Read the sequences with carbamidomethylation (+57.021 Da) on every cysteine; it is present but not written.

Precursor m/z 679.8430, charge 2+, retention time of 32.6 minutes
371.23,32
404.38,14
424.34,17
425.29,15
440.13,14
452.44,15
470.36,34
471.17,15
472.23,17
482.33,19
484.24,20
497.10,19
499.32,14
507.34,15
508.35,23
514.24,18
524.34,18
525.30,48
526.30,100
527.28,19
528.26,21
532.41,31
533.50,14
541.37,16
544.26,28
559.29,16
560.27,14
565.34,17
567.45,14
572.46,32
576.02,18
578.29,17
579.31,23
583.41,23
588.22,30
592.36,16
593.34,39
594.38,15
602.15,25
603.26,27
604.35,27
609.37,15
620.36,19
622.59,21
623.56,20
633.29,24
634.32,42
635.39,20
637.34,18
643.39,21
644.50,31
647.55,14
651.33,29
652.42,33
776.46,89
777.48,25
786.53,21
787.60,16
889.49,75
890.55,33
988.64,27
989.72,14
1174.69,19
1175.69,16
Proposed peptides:
1. LAGEVLDEQEQK | confident, 99%
Molecular formula: C57H95N15O23
Explained intensity: 30%
Bond coverage: 6 of 11
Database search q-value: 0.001
Protein's organism: Trypanosoma cruzi
Ions assigned: 371.23: b4, 404.38: y3, 470.36: b5, 532.41: y4, 533.50: y4 13C, 565.34: b6-18, 583.41: b6, 643.39: y5-18, 776.46: y6, 777.48: y6 13C, 889.49: y7, 890.55: y7 13C, 988.64: y8, 989.72: y8 13C, 1174.69: y10, 1175.69: y10 13C

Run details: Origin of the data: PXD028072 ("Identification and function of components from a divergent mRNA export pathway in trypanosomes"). Origin (species): Trypanosoma cruzi Dm28c. The study looks for protein interactors of the mRNA export factors TcSub2 and TceIF4AIII in Trypanosoma cruzi, to find new parts of the trypanosome mRNA maturation and export machinery. Each bait purification is paired with a wild-type control purification. Recorded for this sample: strain: Dm28c; genotype: wild type. Digestion of the proteins employed trypsin. The instrument in this experiment was LTQ Orbitrap XL ETD. Fragment m/z values are accurate only to about 0.5.